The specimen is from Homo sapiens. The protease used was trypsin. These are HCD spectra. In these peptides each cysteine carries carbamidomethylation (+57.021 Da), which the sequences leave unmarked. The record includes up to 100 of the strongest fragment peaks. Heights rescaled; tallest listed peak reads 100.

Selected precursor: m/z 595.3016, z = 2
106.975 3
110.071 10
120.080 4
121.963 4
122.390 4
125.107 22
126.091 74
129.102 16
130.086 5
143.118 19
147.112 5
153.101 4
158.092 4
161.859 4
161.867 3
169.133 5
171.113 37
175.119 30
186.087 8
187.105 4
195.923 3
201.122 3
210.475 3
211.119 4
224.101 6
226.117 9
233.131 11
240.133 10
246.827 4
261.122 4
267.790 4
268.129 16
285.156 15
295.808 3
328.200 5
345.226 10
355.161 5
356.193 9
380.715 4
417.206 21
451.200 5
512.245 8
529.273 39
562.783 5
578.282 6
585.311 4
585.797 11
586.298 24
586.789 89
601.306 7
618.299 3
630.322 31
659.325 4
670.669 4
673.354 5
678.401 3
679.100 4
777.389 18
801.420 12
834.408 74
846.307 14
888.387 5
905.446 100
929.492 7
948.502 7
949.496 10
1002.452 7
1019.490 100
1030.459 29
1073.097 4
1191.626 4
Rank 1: (+42.01)-KNAGFTPQER (prob. 99%)
Chemical formula: C51H80N16O17
Precursor mass error: -0.1 ppm
Explained intensity: 61%
Backbone bonds with an ion: 7 of 9
Neutral mass: 1188.589 Da
Order not fixed by the main ion series: P7-E9
Annotated peaks: 120.080 = immonium F, 143.118 = a1, 158.092 = y1-NH3, 171.113 = b1, 175.119 = y1, 186.087 = int. NA, 226.117 = int. PQ, 268.129 = b2-NH3, 285.156 = b2, 328.200 = a3, 355.161 = int. PQE, 356.193 = b3, 512.245 = y4-NH3, 529.273 = y4, 586.298 = precursor-H2O(2+), 586.789 = precursor-NH3(2+), 630.322 = y5, 777.389 = y6, 834.408 = y7, 905.446 = y8, 1019.490 = y9